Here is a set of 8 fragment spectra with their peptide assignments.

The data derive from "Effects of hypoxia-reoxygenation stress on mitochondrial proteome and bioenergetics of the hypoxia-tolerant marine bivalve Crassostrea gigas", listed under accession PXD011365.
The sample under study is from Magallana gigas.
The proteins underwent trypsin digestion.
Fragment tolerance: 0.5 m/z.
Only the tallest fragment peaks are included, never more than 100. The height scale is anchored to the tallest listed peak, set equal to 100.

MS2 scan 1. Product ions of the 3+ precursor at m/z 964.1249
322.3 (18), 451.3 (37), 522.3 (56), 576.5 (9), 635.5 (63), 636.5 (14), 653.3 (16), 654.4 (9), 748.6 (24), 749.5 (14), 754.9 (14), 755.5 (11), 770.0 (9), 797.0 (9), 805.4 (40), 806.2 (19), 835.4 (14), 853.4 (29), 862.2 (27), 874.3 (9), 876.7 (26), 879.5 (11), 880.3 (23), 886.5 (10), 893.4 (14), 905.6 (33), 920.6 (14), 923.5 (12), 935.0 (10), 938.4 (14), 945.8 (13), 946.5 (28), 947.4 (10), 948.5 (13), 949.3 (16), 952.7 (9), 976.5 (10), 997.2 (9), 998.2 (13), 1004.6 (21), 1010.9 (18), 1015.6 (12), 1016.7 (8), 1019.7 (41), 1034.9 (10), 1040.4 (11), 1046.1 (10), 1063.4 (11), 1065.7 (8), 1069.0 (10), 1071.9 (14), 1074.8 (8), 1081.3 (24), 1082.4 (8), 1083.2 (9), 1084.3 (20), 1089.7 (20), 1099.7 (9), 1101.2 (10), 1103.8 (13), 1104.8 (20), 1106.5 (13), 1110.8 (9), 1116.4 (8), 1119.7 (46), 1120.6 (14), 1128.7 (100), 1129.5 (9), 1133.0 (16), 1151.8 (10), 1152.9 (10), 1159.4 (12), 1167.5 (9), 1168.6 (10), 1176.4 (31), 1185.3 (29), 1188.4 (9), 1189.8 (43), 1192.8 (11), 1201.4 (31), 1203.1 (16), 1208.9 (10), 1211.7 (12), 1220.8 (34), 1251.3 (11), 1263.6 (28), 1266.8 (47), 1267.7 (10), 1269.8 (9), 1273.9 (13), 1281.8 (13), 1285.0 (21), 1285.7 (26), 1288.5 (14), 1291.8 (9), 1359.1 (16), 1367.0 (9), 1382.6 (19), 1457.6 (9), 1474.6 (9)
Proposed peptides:
1. SAAEMYAEIDSLTNQDFQQILAEFR: 99%
Precursor error: +1.3 ppm
Bonds covered: 18 of 24
Labelled peaks: 322.3 is y2+; 451.3 is y3+; 522.3 is y4+; 635.5 is y5+; 636.5 is y5+ isotope; 653.3 is b6+; 654.4 is b6+ isotope; 748.6 is y6+; 749.5 is y6+ isotope; 754.9 is y12++; 805.4 is y13++; 835.4 is b8-H2O+; 853.4 is b8+; 862.2 is y14++; 876.7 is y7+; 905.6 is y15++; 948.5 is b9-H2O+; 1004.6 is y8+; 1019.7 is y17++; 1084.3 is y18++; 1119.7 is y19++; 1128.7 is b20++; 1151.8 is y9+; 1168.6 is b11+; 1176.4 is b21-H2O++; 1185.3 is b21++; 1201.4 is y20++; 1220.8 is b22++; 1263.6 is b12-H2O+; 1266.8 is y10+; 1267.7 is y10+ isotope; 1367.0 is y23++; 1382.6 is b13+

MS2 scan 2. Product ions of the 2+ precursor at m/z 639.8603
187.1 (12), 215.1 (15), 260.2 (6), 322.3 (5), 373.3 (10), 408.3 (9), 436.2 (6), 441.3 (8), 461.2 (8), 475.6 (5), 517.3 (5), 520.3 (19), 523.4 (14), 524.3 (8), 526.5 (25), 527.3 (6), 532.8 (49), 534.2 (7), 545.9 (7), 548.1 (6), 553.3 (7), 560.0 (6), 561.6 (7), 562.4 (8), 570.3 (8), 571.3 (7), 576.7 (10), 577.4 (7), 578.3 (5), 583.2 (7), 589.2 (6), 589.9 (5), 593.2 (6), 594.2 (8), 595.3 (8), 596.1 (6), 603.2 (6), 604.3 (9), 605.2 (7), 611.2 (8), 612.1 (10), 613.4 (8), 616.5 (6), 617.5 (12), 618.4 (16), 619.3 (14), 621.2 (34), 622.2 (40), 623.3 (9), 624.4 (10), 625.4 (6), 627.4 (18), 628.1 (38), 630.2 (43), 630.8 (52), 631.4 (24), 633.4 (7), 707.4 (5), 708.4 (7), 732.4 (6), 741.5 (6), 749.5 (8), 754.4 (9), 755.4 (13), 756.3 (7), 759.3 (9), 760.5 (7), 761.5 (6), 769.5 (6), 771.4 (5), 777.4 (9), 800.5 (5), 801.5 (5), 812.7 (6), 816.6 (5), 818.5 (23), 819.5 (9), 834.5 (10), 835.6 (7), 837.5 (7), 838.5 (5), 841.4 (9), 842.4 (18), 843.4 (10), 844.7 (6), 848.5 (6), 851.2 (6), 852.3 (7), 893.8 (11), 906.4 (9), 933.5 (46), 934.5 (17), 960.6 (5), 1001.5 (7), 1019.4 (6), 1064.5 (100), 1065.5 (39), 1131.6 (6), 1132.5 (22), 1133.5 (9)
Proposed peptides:
1. TLMDGQLFLIK: 99%
Precursor error: +0.5 ppm
Bonds covered: 9 of 10
Labelled peaks: 187.1 is a2+; 215.1 is b2+; 260.2 is y2+; 373.3 is y3+; 461.2 is b4+; 520.3 is y4+; 532.8 is y9++; 589.2 is y10++; 630.8 is prec-H2O++; 633.4 is y5+; 759.3 is b7+; 800.5 is y7-H2O+; 818.5 is y7+; 819.5 is y7+ isotope; 906.4 is b8+; 933.5 is y8+; 934.5 is y8+ isotope; 1001.5 is b9-H2O+; 1019.4 is b9+; 1064.5 is y9+; 1065.5 is y9+ isotope; 1132.5 is b10+; 1133.5 is b10+ isotope

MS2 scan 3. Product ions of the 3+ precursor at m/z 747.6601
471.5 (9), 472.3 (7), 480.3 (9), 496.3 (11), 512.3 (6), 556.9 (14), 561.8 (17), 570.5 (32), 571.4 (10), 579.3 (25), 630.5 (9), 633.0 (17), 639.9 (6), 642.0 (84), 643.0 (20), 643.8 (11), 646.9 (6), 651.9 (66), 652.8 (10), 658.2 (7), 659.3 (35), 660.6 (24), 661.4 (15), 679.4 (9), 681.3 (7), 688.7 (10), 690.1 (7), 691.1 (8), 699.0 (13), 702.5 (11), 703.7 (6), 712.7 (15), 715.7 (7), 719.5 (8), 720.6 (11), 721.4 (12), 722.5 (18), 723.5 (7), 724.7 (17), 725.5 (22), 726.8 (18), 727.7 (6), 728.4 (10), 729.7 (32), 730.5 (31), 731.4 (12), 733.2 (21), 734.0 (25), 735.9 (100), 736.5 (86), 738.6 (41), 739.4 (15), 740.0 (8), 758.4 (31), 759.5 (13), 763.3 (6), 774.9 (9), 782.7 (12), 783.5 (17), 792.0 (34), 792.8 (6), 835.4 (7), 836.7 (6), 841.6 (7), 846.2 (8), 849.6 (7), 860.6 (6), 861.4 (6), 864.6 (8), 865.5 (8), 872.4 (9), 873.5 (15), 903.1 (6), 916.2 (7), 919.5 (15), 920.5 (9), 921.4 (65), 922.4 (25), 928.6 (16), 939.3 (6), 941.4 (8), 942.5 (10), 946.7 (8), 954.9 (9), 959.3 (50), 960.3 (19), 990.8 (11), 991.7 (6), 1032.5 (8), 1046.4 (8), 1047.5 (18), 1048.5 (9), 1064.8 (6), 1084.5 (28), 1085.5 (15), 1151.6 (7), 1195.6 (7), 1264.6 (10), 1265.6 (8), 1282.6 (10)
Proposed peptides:
1. C[Carbamidomethyl]FQHGQSNPTYYVYYADK: 99%
Precursor error: -2.2 ppm
Bonds covered: 8 of 17
Labelled peaks: 480.3 is b8++; 496.3 is y4+; 570.5 is b10-H2O++; 579.3 is b10++; 642.0 is y10++; 651.9 is b11-H2O++; 659.3 is y5+; 699.0 is y11++; 758.4 is y6+; 759.5 is y6+ isotope; 792.0 is b13++; 873.5 is b14++; 921.4 is y7+; 922.4 is y7+ isotope; 941.4 is b8-H2O+; 954.9 is b15++; 959.3 is b8+; 960.3 is b8+ isotope; 1084.5 is y8+; 1085.5 is y8+ isotope; 1282.6 is y10+

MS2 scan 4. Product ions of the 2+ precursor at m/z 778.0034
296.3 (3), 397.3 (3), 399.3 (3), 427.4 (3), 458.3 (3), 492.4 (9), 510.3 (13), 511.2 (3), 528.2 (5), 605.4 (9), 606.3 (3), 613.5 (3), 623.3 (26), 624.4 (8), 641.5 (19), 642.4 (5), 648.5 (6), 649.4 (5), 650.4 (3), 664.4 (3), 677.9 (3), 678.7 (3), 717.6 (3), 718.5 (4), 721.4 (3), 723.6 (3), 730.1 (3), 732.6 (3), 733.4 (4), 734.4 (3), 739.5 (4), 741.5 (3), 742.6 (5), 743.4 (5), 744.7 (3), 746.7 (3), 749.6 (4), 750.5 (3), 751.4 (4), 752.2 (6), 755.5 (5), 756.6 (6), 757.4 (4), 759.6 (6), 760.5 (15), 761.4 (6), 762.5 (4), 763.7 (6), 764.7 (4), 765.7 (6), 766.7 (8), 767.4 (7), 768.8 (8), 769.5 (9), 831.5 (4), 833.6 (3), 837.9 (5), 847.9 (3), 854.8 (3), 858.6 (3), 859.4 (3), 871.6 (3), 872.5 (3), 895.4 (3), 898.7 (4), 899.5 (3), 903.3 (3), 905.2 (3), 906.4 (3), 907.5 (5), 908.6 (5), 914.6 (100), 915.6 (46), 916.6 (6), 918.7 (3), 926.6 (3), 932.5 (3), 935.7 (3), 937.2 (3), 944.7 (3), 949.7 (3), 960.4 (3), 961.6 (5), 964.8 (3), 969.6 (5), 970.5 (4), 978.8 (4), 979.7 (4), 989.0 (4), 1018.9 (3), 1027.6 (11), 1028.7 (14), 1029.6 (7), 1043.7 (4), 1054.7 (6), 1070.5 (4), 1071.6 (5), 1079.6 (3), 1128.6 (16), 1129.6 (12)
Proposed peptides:
1. LSLITIPVLFGLIR: 99%
Precursor error: +0.9 ppm
Bonds covered: 6 of 13
Labelled peaks: 296.3 is b3-H2O+; 399.3 is a4+; 458.3 is y4+; 510.3 is b5-H2O+; 511.2 is b5-H2O+ isotope; 528.2 is b5+; 605.4 is y5+; 606.3 is y5+ isotope; 613.5 is a6+; 623.3 is b6-H2O+; 624.4 is b6-H2O+ isotope; 641.5 is b6+; 642.4 is b6+ isotope; 718.5 is y6+; 768.8 is prec-H2O++; 914.6 is y8+; 915.6 is y8+ isotope; 1027.6 is y9+; 1079.6 is b10-H2O+; 1128.6 is y10+; 1129.6 is y10+ isotope

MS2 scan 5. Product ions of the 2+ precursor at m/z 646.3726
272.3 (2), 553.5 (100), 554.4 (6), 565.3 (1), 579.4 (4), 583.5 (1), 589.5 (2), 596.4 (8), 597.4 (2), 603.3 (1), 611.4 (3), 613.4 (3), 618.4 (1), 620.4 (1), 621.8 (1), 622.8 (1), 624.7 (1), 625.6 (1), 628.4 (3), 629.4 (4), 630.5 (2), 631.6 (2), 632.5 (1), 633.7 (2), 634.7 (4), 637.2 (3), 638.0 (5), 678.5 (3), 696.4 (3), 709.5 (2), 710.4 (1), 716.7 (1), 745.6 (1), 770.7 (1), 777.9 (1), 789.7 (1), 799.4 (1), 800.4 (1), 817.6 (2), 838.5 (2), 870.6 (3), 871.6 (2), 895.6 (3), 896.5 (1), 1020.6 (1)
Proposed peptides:
1. SVPIGEIPNLPR: 99%
Precursor error: +0.8 ppm
Bonds covered: 3 of 11
Labelled peaks: 553.5 is y10++; 579.4 is y5-NH3+; 596.4 is y5+; 597.4 is y5+ isotope; 678.5 is b7-H2O+; 696.4 is b7+; 895.6 is y8+; 896.5 is y8+ isotope

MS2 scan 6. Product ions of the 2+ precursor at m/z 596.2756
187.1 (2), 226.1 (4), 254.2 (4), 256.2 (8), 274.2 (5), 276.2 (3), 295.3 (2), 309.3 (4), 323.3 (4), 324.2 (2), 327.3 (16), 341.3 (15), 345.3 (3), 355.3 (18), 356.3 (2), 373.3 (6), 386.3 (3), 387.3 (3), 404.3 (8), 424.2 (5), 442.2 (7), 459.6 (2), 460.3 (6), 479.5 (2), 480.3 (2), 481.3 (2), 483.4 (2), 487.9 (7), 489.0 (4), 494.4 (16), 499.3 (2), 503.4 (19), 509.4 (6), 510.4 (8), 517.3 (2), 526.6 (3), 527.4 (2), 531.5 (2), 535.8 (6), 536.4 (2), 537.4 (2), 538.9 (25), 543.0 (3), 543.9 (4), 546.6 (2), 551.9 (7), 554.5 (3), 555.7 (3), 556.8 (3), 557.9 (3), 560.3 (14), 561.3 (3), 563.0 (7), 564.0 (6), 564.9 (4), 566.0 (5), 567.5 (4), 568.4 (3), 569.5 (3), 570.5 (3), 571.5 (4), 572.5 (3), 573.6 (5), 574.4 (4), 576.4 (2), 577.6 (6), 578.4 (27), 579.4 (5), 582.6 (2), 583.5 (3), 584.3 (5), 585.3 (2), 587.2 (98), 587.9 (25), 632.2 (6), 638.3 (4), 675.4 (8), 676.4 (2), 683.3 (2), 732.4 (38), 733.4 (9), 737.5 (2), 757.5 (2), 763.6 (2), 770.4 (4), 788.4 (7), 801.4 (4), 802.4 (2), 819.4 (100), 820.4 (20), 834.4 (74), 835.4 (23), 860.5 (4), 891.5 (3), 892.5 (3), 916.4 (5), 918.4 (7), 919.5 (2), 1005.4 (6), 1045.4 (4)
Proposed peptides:
1. ADSVSGDGVQEK: 99%
Precursor error: -4.1 ppm
Bonds covered: 9 of 11
Labelled peaks: 187.1 is b2+; 256.2 is b3-H2O+; 274.2 is b3+; 276.2 is y2+; 355.3 is b4-H2O+; 356.3 is b4-H2O+ isotope; 404.3 is y3+; 442.2 is b5-H2O+; 460.3 is b5+; 494.4 is y10-H2O++; 499.3 is b6-H2O+; 503.4 is y4+ or y10++; 517.3 is b6+; 560.3 is y5+; 561.3 is y5+ isotope; 587.2 is prec-H2O++; 675.4 is y6+; 676.4 is y6+ isotope; 732.4 is y7+; 733.4 is y7+ isotope; 770.4 is b9-H2O+; 788.4 is b9+; 801.4 is y8-H2O+; 819.4 is y8+; 820.4 is y8+ isotope; 916.4 is b10+; 918.4 is y9+; 919.5 is y9+ isotope; 1005.4 is y10+; 1045.4 is b11+

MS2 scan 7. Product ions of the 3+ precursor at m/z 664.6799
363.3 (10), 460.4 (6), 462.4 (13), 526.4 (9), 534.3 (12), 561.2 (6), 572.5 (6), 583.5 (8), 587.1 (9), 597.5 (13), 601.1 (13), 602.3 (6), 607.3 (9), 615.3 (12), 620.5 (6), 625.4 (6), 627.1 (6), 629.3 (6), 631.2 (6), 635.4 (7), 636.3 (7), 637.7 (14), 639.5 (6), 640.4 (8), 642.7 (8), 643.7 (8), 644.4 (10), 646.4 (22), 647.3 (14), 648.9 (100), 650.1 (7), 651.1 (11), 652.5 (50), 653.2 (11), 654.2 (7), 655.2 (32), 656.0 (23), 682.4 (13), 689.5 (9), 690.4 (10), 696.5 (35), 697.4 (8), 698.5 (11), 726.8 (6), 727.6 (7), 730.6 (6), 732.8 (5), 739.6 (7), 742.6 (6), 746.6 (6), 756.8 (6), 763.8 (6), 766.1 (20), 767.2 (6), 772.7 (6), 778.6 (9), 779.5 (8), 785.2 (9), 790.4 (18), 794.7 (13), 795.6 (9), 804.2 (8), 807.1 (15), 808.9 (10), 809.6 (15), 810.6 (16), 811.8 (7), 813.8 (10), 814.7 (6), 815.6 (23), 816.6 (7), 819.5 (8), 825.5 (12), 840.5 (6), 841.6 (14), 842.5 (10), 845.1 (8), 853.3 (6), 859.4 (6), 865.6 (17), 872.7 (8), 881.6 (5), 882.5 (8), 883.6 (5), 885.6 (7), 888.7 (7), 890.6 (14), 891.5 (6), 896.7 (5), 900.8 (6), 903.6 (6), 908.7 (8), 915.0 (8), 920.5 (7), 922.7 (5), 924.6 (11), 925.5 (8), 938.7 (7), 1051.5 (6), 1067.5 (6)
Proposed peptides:
1. VIEALAVLEEDQGYVSTR: 99%
Precursor error: -1.6 ppm
Bonds covered: 12 of 17
Labelled peaks: 363.3 is y3+; 462.4 is y4+; 526.4 is b5+; 597.5 is b6+; 625.4 is y5+; 648.9 is y11++; 682.4 is y6+; 696.5 is b7+; 697.4 is b7+ isotope; 698.5 is y12++; 766.1 is b14++; 790.4 is y14++; 809.6 is b8+; 815.6 is b15++; 890.6 is y16++; 925.5 is y8+; 938.7 is b9+

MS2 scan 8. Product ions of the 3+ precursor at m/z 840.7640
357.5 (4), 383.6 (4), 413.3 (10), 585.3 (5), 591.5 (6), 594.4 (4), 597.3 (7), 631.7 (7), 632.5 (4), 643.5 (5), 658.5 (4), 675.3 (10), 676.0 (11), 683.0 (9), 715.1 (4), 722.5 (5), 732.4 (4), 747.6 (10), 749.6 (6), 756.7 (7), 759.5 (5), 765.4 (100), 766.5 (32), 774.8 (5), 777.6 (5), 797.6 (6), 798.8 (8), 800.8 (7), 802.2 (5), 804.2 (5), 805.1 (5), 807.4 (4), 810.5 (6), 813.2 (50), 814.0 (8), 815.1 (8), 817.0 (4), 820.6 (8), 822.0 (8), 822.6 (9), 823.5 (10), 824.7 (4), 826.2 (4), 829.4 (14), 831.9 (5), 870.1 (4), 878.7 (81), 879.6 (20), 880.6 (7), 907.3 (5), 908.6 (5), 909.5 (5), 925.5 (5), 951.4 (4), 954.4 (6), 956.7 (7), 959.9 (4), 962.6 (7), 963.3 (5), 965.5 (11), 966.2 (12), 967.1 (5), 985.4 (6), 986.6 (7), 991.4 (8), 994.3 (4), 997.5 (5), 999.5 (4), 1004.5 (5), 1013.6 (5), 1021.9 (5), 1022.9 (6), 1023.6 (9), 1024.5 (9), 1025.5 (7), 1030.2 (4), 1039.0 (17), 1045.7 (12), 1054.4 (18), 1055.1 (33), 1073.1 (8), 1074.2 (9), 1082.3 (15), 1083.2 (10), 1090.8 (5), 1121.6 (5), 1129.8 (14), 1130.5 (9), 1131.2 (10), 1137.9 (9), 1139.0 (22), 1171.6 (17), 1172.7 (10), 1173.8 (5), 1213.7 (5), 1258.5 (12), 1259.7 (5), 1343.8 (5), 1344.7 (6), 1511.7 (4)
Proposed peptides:
1. VELAPWNDVFSPSSILPASFTSR: 90%
Precursor error: +0.2 ppm
Bonds covered: 9 of 22
Labelled peaks: 413.3 is b4+; 597.3 is y5+; 675.3 is y13++; 765.4 is y7+; 766.5 is y7+ isotope; 798.8 is y15++; 810.5 is b7+; 813.2 is b15-H2O++; 822.0 is b15++; 878.7 is b16++; 925.5 is b8+; 962.6 is b18++; 1024.5 is b9+; 1025.5 is b9+ isotope; 1045.7 is y19-H2O++; 1054.4 is y19++; 1171.6 is b10+; 1172.7 is b10+ isotope; 1258.5 is b11+; 1511.7 is b14-H2O+